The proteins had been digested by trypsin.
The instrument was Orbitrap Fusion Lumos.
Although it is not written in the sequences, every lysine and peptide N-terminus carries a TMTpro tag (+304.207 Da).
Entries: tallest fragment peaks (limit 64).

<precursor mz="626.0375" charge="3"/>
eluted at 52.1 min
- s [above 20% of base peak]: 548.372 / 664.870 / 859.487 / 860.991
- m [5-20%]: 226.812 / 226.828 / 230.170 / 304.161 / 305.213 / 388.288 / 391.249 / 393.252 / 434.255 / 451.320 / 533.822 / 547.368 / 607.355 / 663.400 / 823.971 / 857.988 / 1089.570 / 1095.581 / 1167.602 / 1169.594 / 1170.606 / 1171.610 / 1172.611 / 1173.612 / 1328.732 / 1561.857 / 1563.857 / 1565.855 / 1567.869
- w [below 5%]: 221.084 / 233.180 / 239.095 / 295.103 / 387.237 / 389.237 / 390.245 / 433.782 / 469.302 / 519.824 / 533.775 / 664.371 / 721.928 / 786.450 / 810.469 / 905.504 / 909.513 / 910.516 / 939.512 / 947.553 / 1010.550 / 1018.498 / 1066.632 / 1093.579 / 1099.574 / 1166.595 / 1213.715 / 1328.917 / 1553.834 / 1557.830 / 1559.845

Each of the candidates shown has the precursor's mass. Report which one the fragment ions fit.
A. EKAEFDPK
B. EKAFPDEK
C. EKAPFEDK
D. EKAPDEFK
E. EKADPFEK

Option A. Number of matched b and y ions: 16 for A, 7 for B, 7 for C, 7 for D and 7 for E.

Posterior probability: 0.99
Fragment assignments: 451.320 y1; 548.372 y2; 663.400 y3; 810.469 y4; 939.512 y5; 1010.550 y6; 721.928 y7^2; 434.255 b1; 433.782 b2^2; 469.302 b3^2; 1066.632 b4; 533.822 b4^2; 1213.715 b5; 607.355 b5^2; 1328.732 b6; 664.870 b6^2; 305.213 tag ion